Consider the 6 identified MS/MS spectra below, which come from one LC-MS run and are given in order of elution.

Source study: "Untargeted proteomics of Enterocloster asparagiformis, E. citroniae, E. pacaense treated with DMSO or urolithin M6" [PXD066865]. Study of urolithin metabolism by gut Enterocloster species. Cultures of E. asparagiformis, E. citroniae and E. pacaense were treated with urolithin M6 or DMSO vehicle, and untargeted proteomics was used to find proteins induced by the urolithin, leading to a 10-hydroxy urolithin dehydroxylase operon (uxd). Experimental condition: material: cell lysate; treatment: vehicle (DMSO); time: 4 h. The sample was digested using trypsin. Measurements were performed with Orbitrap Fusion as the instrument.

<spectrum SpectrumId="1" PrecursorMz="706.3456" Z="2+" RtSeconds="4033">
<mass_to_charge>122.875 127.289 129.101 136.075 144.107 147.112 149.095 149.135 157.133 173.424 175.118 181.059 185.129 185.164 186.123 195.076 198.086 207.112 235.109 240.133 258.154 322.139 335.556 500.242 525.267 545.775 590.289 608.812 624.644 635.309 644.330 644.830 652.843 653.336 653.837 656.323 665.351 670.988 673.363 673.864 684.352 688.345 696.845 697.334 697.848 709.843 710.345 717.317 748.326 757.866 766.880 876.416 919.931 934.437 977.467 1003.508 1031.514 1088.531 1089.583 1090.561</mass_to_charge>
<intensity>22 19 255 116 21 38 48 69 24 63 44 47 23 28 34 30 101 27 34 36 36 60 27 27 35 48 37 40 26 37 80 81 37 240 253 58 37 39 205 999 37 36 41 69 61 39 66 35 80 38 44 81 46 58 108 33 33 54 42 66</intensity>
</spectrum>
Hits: {"TGYLTKEEWER": "strong, 90%"}
What each peak is:
imm Y 136.08
y1 175.12
b3 322.14
y8^2 545.78
precursor-H2O^2 697.33
y5 748.33
y6 876.42
y7 977.47
y8 1090.56

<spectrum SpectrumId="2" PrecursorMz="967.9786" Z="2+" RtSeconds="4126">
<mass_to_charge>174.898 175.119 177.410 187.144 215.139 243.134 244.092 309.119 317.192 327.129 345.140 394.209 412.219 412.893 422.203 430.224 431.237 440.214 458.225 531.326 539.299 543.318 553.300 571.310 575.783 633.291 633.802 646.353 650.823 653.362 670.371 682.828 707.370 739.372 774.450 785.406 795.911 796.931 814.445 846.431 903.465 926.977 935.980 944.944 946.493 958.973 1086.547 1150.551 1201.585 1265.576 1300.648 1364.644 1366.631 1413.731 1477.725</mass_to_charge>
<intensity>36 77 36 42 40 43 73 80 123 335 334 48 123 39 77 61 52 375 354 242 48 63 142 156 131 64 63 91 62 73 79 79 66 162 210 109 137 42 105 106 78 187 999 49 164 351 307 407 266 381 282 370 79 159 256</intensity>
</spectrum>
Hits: {"ENTIIVDGM(+15.99)GDKDTIAAR": "very strong, 99%"}
What each peak is:
y1 175.12
internal TI-CO 187.14
internal TI 215.14
b2 244.09
y3 317.19
b3-H2O 327.13
b3 345.14
b4-H2O 440.21
b4 458.23
y5 531.33
b5-H2O 553.30
b5 571.31
y11^2 575.78
y12^2 633.29
y6 646.35
y13-CH4SO^2 650.82
b6 670.37
y13^2 682.83
y14-CH4SO^2 707.37
y14^2 739.37
y7 774.45
b7 785.41
y15^2 795.91
y16^2 846.43
y17^2 903.47
precursor-CH4SO^2 935.98
y9 946.49
precursor-H2O^2 958.97
y11-CH4SO 1086.55
y11 1150.55
y12-CH4SO 1201.59
y12 1265.58
y13-CH4SO 1300.65
y13 1364.64
y14-CH4SO 1413.73
y14 1477.73

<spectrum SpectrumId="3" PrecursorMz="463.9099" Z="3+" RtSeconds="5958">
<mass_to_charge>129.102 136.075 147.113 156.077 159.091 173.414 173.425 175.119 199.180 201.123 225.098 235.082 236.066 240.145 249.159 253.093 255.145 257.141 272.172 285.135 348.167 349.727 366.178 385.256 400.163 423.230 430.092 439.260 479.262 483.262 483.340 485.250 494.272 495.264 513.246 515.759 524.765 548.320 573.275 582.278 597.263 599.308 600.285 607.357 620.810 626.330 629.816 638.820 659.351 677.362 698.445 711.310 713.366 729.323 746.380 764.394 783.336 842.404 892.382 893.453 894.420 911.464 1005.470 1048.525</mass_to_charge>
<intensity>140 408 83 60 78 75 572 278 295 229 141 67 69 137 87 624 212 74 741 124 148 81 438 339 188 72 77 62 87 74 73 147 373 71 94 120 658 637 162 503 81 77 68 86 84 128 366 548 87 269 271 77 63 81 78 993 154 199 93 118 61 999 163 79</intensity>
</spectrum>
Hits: {"ILDHFSEYLPR": "very strong, 99%"}
What each peak is:
imm Y 136.08
y1 175.12
a2 199.18
internal DH-CO 225.10
internal DH 253.09
y2-NH3 255.15
internal HF-CO 257.14
y2 272.17
internal HF 285.14
internal LDH 366.18
y3 385.26
internal DHF 400.16
b4 479.26
internal LDHF 513.25
y8-H2O^2 515.76
y8^2 524.77
y4 548.32
y9-H2O^2 573.28
y9^2 582.28
b5 626.33
y10-H2O^2 629.82
y10^2 638.82
y5-H2O 659.35
y5 677.36
b6 713.37
y6-H2O 746.38
y6 764.39
b7 842.40
y7-H2O 893.45
y7 911.46
b8 1005.47
y8 1048.53

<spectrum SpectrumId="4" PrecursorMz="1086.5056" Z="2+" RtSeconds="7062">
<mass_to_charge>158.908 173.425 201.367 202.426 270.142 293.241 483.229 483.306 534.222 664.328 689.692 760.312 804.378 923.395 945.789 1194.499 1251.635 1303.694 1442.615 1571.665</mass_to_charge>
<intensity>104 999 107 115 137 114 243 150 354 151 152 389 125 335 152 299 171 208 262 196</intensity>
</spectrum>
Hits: {"ISSITVETFGVDYPEPEKC[+58.0055]": "strong, 90%"}
What each peak is:
b3-H2O 270.14
y4 534.22
y6 760.31
y7 923.40
y10 1194.50
y12 1442.62
y13 1571.67

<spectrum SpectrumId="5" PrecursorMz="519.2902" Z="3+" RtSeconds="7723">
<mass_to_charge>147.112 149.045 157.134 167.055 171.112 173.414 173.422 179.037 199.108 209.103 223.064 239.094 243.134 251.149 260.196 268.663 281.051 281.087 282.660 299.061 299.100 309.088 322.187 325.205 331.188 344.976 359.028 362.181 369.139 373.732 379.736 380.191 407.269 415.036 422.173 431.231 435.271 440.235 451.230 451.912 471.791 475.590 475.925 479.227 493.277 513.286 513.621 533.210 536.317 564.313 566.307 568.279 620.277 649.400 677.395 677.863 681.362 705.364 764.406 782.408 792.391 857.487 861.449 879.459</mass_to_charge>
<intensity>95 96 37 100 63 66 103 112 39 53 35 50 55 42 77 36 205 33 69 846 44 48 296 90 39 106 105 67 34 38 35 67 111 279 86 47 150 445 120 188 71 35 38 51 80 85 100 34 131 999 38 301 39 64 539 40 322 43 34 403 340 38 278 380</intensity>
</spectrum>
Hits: {"LAHIEIPTLC[+58.0055]FLK": "strong, 90%"}
What each peak is:
y1 147.11
a2 157.13
internal PT-CO 171.11
internal PT 199.11
internal AH 209.10
internal IE 243.13
internal HI 251.15
y2 260.20
b5^2 282.66
internal C[+58.0055]F 309.09
b3 322.19
internal HIE-H2O 362.18
internal HIE 380.19
y3 407.27
internal LC[+58.0055]F 422.17
y7-H2O^2 431.23
b4 435.27
y7^2 440.24
internal AHIE 451.23
internal HIEI 493.28
precursor-H2O^3 513.29
precursor-H2O^3 13C 513.62
a5 536.32
b5 564.31
y4 568.28
internal PTLC[+58.0055]F 620.28
a6 649.40
b6 677.40
y11-NH3^2 677.86
y5 681.36
y6-H2O 764.41
y6 782.41
b8-H2O 857.49
y7-H2O 861.45
y7 879.46

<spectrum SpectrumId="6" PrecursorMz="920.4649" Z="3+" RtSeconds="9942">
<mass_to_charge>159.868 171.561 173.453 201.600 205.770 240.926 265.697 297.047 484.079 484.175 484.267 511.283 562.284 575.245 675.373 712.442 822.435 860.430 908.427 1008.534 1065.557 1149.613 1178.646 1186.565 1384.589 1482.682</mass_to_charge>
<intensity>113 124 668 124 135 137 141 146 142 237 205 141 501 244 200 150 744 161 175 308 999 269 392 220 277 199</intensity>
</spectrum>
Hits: {"AAPDGYTIAGTSVYDVLGSVFLGGDSVK": "strong, 90%"}
What each peak is:
y6 562.28
b6 575.25
y7 675.37
y8 822.44
b9 860.43
y10 1008.53
y11 1065.56
y12 1178.65
b13-H2O 1186.57
b15 1482.68